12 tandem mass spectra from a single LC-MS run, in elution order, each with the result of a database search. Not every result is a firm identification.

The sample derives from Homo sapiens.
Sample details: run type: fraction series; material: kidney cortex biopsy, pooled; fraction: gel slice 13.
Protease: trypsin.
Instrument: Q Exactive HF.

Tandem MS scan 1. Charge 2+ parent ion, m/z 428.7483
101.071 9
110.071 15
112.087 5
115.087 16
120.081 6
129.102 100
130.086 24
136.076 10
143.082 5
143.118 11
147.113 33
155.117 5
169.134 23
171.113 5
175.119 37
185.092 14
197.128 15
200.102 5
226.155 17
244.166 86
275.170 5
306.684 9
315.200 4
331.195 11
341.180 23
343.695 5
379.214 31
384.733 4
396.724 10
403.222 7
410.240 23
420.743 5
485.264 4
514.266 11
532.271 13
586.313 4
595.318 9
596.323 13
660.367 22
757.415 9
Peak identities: none
Assignment: unknown

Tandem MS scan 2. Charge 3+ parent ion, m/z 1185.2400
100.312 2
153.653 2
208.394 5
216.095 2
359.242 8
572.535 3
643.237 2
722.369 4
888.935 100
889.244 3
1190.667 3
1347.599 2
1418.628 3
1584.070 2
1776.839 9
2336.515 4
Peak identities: none
Assignment: no confident match

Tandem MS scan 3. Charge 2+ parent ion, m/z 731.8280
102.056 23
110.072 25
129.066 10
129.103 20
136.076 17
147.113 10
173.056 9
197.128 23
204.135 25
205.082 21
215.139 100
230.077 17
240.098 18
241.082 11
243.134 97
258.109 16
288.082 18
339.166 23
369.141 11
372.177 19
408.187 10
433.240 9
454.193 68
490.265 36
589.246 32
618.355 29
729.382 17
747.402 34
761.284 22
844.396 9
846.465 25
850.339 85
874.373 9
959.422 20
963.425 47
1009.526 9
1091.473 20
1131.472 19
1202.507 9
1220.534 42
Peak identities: y2 (205.082); y8 (850.339); y9 (963.425); y10 (1091.473); y11 (1220.534); b2 (243.134); b3 (372.177); y11-H2O (1202.507); a2 (215.139); internal N[+0.9840]G (173.056); internal EQ-H2O (240.098); internal EQ (258.109); internal N[+0.9840]GD (288.082); Imm-E (102.056)
Assignment: LEEQLGRMEN[+0.9840]GDA
How sure: 75%

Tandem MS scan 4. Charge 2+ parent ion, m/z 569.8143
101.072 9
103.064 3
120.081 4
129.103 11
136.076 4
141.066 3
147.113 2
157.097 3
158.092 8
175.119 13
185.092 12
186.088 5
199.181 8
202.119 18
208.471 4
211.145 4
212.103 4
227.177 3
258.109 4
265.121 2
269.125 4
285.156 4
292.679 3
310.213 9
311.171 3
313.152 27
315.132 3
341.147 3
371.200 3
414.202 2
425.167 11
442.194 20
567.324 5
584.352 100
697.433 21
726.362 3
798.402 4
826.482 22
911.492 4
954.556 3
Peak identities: y1 (175.119); y5 (584.352); y5^2 (292.679); y6 (697.433); y7 (826.482); b2 (185.092); b3 (313.152); b4 (442.194); y1-NH3 (158.092); y3-NH3 (371.200); y5-NH3 (567.324); b4-NH3 (425.167); a2 (157.097); a3 (285.156); a4 (414.202); internal GQ (186.088); internal IP (211.145); internal QE (258.109); internal IPV (310.213); internal PVN (311.171); internal GQE (315.132); Imm-Q (101.072)
Assignment: [+26.0157]-TGQEIPVNVR
How sure: 85%
Matched intensity: 77%
Backbone bonds with an ion: 5 of 9
Organism: Homo sapiens

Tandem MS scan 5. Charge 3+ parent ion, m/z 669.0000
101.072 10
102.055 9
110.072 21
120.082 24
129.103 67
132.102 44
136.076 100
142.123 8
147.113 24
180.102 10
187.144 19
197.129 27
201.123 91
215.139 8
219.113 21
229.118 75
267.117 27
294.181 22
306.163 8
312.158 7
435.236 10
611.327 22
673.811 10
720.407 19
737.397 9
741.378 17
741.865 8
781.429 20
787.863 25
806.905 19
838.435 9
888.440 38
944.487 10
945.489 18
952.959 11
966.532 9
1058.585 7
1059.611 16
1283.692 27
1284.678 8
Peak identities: y1 (147.113); y2 (294.181); y3^2 (197.129); y6 (737.397); y7 (838.435); y8 (966.532); y12^2 (741.378); y13^2 (806.905); y14^2 (888.440); y15^2 (952.959); b2 (229.118); y1-H2O (129.103); a2 (201.123); Imm-E (102.055); Imm-F (120.082); Imm-Y (136.076)
Assignment: VEYMEEEKKTWGTVFK selected as M+1
How sure: 99%
Matched intensity: 59%
Backbone bonds with an ion: 10 of 15
Organism: Homo sapiens

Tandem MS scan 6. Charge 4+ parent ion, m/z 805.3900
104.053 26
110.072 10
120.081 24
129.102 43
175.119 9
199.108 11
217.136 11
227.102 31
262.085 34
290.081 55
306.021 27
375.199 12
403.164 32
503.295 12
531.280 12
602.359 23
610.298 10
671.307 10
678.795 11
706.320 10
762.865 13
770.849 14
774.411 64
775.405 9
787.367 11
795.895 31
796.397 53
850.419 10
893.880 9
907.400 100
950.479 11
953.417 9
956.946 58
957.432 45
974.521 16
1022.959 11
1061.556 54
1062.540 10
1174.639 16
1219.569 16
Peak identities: y4 (375.199); y5 (503.295); y6 (602.359); y8 (774.411); y10 (974.521); y11 (1061.556); y11^2 (531.280); y12 (1174.639); b2 (290.081); b3 (403.164); b11^2 (678.795); b13^2 (770.849); b16^2 (907.400); b17^2 (956.946); y1-H2O (129.102); a2 (262.085); Imm-M (104.053); Imm-H (110.072); Imm-F (120.081)
Assignment: C[+57.0215]ELAFLHTSHC[+57.0215]LASGEVMISSLGDVKGNGK selected as M+1
How sure: 90%
Matched intensity: 63%
Backbone bonds with an ion: 13 of 29
Organism: Homo sapiens

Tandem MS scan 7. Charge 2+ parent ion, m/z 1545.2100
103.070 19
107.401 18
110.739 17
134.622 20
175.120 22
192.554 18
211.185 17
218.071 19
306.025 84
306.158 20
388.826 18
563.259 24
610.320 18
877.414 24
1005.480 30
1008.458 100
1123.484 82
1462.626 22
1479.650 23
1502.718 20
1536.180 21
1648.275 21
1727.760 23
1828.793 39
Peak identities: y1 (175.120); y2 (306.158); y4 (563.259); y7 (877.414); y8 (1008.458); y9 (1123.484); y12 (1479.650); y14 (1727.760); y15 (1828.793); y12-NH3 (1462.626); prec-NH3^2 (1536.180)
Assignment: LKEAQNTC[+57.0215]AMLTTFNEIDMSNIQEMR selected as M+1
How sure: 50%
Lower-ranked matches: LKEAQN[+0.9840]TC[+57.0215]AMLTTFNEIDMSNIQEMR (prob. 30%); LKEAQ[+0.9840]NTC[+57.0215]AMLTTFNEIDMSNIQEMR (prob. 10%)
A deamidated peptide is hard to tell from a heavier isotope of the unmodified one.
Organism: Homo sapiens

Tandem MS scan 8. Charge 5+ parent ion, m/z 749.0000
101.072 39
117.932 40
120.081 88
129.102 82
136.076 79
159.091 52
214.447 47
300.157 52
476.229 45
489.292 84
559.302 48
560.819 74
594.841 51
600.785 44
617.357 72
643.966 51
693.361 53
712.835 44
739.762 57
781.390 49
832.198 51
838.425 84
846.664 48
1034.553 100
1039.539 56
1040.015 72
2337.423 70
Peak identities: y3 (489.292); y6 (838.425); y8 (1034.553); y17^2 (1040.015); b11^2 (560.819); b12^2 (617.357); y1-H2O (129.102); internal EVA (300.157); Imm-Q (101.072); Imm-Y (136.076); Imm-W (159.091)
Assignment: KLMHQAALLGGLIQDAPNYGWEVAQPVPHDWRK selected as M+2
How sure: 60%

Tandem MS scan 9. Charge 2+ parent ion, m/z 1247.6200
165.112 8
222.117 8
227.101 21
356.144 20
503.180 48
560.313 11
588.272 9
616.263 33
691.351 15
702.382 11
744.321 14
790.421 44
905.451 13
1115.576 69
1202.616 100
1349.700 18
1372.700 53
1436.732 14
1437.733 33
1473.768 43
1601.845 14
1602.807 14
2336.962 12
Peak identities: y5 (560.313); y6 (691.351); y7 (790.421); y8 (905.451); y10 (1115.576); y11 (1202.616); y13 (1372.700); y14 (1473.768); y15 (1601.845); internal PE (227.101); internal PEE (356.144); internal PEEM[+15.9949] (503.180); internal PEEM[+15.9949]I (616.263); internal PEEM[+15.9949]IQ (744.321)
Assignment: IYPEEM[+15.9949]IQTGISPIDVMNSIAR selected as M+1
How sure: 70%
Lower-ranked matches: IYPEEM[+15.9949]IQ[+0.9840]TGISPIDVMNSIAR (prob. 20%)
A deamidated peptide is hard to tell from a heavier isotope of the unmodified one.
Organism: Homo sapiens

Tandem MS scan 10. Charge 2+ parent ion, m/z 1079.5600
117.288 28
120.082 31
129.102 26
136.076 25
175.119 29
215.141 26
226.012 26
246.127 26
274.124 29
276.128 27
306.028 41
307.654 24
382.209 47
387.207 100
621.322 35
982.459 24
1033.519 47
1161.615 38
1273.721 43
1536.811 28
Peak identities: y1 (175.119); y10 (1161.615); y13 (1536.811); b2 (274.124); b3 (387.207); a2 (246.127); Imm-F (120.082); Imm-Y (136.076)
Assignment: C[+57.0215]LLAYFLDKGADELPYLR selected as M+1
How sure: 90%
Matched intensity: 44%
Backbone bonds with an ion: 5 of 17
Organism: Homo sapiens

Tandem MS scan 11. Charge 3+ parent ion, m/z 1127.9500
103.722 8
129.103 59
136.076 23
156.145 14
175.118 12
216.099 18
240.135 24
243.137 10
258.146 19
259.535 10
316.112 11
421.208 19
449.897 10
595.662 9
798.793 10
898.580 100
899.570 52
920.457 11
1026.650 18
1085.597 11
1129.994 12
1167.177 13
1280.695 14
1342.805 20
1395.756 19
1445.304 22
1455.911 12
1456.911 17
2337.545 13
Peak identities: y1 (175.118); y8 (898.580); y9 (1026.650); y12 (1342.805); y13 (1455.911); b2 (258.146); b3 (421.208); b2-H2O (240.135); internal SQ (216.099); Imm-Y (136.076); y13+i (1456.911)
Assignment: EKYAVDDVQYVDEIASVLTSQKPSVLLTLR selected as M+2
How sure: 50%
Lower-ranked matches: EKYAVDDVQ[+0.9840]YVDEIASVLTSQKPSVLLTLR selected as M+1 (prob. 10%)
A deamidated peptide is hard to tell from a heavier isotope of the unmodified one.

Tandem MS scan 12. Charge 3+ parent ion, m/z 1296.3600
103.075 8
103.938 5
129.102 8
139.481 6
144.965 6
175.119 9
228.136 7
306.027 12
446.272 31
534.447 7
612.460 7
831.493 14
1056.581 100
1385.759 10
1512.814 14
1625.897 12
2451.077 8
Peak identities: y1 (175.119); y4 (446.272); y9 (1056.581); y14 (1512.814); y15 (1625.897); b7 (831.493); internal VQ (228.136)
Assignment: IKTEFLVQMQGVGNNNDGTLVLGATNIPWVLDSAIR selected as M+3
How sure: 45%